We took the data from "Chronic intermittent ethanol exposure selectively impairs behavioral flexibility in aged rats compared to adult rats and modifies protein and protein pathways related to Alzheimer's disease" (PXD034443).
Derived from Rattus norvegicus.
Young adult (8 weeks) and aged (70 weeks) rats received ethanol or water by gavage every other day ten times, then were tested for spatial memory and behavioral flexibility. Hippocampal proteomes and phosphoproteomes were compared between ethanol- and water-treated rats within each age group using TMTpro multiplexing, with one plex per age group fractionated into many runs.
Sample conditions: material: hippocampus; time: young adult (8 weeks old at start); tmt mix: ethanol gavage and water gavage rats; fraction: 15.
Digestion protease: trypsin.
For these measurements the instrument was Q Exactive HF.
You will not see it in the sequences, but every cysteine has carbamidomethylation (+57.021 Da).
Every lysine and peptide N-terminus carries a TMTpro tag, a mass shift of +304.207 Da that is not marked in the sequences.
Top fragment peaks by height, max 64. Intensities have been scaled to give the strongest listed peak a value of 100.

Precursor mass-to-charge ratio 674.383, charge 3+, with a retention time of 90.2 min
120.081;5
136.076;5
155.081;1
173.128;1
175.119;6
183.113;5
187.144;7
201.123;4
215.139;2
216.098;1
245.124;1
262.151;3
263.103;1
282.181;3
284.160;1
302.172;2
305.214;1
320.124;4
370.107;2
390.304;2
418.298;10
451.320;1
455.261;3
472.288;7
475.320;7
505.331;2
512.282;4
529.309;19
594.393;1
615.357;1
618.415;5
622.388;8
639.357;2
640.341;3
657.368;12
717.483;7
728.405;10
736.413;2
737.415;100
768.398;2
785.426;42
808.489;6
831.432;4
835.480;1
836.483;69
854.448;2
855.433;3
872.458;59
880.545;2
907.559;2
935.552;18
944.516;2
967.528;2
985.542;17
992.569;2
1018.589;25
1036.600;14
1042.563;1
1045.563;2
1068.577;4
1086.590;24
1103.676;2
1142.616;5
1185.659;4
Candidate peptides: {"IGFDVVTLSGAQGPLSR": "99%"}
Modified residues: only the fixed ones
Share of listed intensity explained: 92%
Backbone bonds with an ion: 15 of 16
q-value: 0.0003
Source protein: Nucleoside-triphosphatase, cancer-related (Ntpcr, A0A8I6GIM3)
Assignments:
120.081 → imm F
155.081 → internal-GP
173.128 → internal-VT-CO
175.119 → y1
183.113 → internal-VT-H2O
187.144 → internal-TL-CO
201.123 → internal-VT
215.139 → internal-TL
216.098 → internal-SGA
245.124 → y2-NH3
262.151 → y2
263.103 → internal-FD
284.160 → internal-TLS-H2O
302.172 → internal-TLS
305.214 → intact tag
320.124 → internal-GFD
390.304 → a1
418.298 → b1
455.261 → y4-NH3
472.288 → y4
475.320 → b2
512.282 → y5-NH3
529.309 → y5
594.393 → a3
622.388 → b3
639.357 → y6-H2O
640.341 → y6-NH3
657.368 → y6
728.405 → y7
737.415 → b4
768.398 → y8-NH3
785.426 → y8
808.489 → a5
836.483 → b5
854.448 → y9-H2O
855.433 → y9-NH3
872.458 → y9
907.559 → a6
935.552 → b6
967.528 → y10-H2O
985.542 → y10
1018.589 → b7-H2O
1036.600 → b7
1068.577 → y11-H2O
1086.590 → y11
1185.659 → y12